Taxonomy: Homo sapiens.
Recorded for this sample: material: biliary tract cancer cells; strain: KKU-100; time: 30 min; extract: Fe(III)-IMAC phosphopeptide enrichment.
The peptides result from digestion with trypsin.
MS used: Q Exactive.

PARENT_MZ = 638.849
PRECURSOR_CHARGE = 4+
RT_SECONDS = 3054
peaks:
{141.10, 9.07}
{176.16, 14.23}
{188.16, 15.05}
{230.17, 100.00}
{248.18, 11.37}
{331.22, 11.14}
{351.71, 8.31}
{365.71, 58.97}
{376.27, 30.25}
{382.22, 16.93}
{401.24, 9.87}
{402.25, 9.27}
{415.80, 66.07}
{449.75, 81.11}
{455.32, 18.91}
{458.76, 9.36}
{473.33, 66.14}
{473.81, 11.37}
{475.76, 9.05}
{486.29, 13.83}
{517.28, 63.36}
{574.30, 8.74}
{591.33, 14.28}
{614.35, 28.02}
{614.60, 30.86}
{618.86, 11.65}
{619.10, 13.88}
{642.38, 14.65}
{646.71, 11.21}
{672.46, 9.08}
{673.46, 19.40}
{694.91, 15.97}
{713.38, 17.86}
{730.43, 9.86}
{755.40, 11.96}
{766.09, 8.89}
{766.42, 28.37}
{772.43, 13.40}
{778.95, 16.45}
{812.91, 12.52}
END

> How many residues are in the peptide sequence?
18 residues.

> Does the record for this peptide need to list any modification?
Yes: a TMT 6/10/11-plex tag on the N-terminus, phosphorylation on S7, a TMT 6/10/11-plex tag on K16 and a TMT 6/10/11-plex tag on K18.

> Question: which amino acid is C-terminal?
The residue is lysine (K).

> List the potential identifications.
[TMT6plex]-TADGRVS[Phospho]PAGGTLDDK[TMT6plex]PK[TMT6plex] 99%

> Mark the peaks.
376.27 is y1 +K[TMT6plex], 473.33 is y2 +P, 415.80 is y3(2+) +K[TMT6plex], 694.91 is y9(2+), 730.43 is y10(2+) +A, 778.95 is y11(2+) +P, 331.22 is b1 +[TMT6plex]-T, 402.25 is b2 +A, 517.28 is b3 +D, 574.30 is b4 +G, 365.71 is b5(2+) +R, 455.32 is y2-H2O, 713.38 is b5-NH3, 449.75 is b7-H3PO4(2+), 755.40 is b14-H3PO4(2+), 812.91 is b15-H3PO4(2+), 614.35 is prec-H3PO4(4+), 230.17 is intact tag, 614.60 is prec-H3PO4(4+) iso1

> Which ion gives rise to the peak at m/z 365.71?
It is b5(2+) at m/z 365.71: the first 5 residues (TADGR), charge 2+.

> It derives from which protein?
HMG box transcription factor BBX (BBX, Q8WY36), residues 838 to 855.